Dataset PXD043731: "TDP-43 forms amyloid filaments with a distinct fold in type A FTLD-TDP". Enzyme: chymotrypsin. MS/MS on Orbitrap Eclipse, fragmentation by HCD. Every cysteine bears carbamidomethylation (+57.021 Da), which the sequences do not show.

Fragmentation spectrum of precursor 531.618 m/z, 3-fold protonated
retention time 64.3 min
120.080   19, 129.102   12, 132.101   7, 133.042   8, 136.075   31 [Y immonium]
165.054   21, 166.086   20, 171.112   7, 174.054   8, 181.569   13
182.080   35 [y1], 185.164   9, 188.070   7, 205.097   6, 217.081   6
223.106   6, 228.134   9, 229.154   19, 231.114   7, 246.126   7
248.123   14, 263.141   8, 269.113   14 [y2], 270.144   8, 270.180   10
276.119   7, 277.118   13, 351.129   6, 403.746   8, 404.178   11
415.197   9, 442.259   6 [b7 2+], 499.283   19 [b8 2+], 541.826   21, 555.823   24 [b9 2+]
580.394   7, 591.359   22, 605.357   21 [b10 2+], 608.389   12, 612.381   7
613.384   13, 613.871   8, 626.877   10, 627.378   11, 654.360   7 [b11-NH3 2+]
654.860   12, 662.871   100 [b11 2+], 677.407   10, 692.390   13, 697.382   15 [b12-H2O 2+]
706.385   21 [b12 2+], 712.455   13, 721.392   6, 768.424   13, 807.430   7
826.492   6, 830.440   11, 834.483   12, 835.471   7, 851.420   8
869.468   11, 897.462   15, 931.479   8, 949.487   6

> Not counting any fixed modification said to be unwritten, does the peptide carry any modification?
No, there is none to report.

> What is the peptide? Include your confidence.
RQVETIRNLVDSY
Confidence in the match: 99%
Could also be: none found